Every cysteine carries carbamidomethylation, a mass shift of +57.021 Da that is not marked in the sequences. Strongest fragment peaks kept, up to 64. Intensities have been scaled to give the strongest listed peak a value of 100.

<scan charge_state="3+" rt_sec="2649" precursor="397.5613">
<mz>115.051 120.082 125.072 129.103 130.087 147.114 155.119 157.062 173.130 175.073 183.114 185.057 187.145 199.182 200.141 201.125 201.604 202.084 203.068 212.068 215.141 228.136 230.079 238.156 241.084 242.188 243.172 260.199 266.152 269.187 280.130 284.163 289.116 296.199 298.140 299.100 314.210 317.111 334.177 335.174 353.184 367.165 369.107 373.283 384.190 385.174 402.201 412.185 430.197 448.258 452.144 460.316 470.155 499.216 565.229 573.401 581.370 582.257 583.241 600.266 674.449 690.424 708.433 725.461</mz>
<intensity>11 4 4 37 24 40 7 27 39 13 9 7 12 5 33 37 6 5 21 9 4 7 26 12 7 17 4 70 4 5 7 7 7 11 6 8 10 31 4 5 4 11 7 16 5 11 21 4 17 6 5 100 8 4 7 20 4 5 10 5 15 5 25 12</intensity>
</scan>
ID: SDNISTISILK (confidence 0.99)
Calculated mass: 1189.6554 Da
Precursor error: +5.6 ppm
Share of listed intensity explained: 73%
Cleavages seen: 9 of 10
From protein: BBSome complex member BBS7 (BBS7, Q8IWZ6)
Position in protein: 567-577
Organism: Homo sapiens
Measured neutral mass: 1189.662 Da
Annotated peaks:
* 129.103 = y1-H2O
* 130.087 = y1-NH3
* 147.114 = y1
* 173.130 = internal IS-CO
* 175.073 = a2
* 183.114 = internal IS-H2O
* 185.057 = b2-H2O
* 187.145 = y3²⁺
* 200.141 = internal NI-CO
* 201.125 = internal IS
* 202.084 = internal DN-CO
* 203.068 = b2
* 215.141 = internal TI
* 228.136 = internal NI
* 230.079 = internal DN
* 242.188 = y2-H2O
* 243.172 = y2-NH3
* 260.199 = y2
* 289.116 = a3
* 296.199 = internal ISI-H2O
* 299.100 = b3-H2O
* 314.210 = internal ISI
* 317.111 = b3
* 373.283 = y3
* 402.201 = a4
* 412.185 = b4-H2O
* 430.197 = b4
* 460.316 = y4
* 499.216 = b5-H2O
* 573.401 = y5
* 600.266 = b6-H2O
* 674.449 = y6

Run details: Sample organism: Homo sapiens. Protease for the digest: trypsin. Fragmentation | HCD.